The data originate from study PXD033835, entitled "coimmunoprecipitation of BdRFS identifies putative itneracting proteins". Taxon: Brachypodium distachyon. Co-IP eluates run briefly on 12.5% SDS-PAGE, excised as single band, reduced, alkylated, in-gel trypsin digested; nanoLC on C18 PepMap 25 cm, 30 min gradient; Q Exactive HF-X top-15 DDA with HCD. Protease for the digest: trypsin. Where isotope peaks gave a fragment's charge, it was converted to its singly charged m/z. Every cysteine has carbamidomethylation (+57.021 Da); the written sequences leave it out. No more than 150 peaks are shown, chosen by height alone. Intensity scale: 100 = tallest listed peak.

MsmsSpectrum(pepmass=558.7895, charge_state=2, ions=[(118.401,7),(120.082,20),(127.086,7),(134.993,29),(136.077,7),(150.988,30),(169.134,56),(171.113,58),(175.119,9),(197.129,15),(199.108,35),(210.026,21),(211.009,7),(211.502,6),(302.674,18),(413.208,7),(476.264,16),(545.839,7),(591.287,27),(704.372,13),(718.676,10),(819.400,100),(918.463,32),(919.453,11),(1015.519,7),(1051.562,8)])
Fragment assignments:
  169.13 internal PV-CO
  171.11 a(2)
  175.12 y(1)
  197.13 internal PV
  199.11 b(2)
  413.21 b(4)
  476.26 y(4)
  591.29 y(5)
  704.37 y(6)
  819.40 y(7)
  918.46 y(8)
  1015.52 y(9)
Leading candidate: TPVS(+27.99)LDMLGR, 0.90
Modified residues: formylation on S4 | Chemical formula: C47H81N13O16S | Calculated monoisotopic mass: 1115.5645 Da | Precursor mass error: -0.0 ppm | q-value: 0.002 | Neutral mass: 1115.564 Da | Residues whose order the peaks leave open: M7-G9